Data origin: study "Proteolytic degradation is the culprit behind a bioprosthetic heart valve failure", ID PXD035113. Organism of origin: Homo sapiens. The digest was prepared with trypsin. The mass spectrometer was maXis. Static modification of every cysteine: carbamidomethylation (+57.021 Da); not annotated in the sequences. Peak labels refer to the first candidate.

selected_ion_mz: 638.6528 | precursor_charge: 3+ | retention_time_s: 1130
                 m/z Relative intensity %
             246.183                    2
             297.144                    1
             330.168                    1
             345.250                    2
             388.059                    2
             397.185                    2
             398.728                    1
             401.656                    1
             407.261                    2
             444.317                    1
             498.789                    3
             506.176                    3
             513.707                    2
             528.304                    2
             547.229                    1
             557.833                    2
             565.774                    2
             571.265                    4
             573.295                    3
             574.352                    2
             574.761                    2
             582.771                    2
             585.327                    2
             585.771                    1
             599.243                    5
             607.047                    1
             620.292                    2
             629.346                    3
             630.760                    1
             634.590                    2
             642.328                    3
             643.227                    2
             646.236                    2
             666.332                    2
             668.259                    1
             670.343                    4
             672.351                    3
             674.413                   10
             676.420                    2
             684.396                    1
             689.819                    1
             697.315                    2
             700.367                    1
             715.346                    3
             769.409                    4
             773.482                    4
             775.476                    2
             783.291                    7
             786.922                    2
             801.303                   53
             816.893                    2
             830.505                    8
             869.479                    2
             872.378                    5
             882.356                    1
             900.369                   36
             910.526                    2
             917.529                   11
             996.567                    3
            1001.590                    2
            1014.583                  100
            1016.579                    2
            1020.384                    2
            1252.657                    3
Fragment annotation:
mz,ion
246.183,y(2)
330.168,int. VTE
345.250,y(3)
397.185,b(4)
444.317,y(4)
498.789,y(10)-H2O++
599.243,b(6)
668.259,b(7)-H2O
674.413,y(6)
773.482,y(7)
783.291,b(8)-H2O
801.303,b(8)
830.505,y(8)
872.378,a(9)
882.356,b(9)-H2O
900.369,b(9)
917.529,y(9)
996.567,y(10)-H2O
1014.583,y(10)
Candidates:
#1 ASHTSDSDVPSGVTEVVVK	confident
PTMs: none; Monoisotopic mass: 1912.9378 Da; Matched intensity: 73%; Backbone bonds with an ion: 11 of 18; Organism: Homo sapiens; Observed mass: 1912.937 Da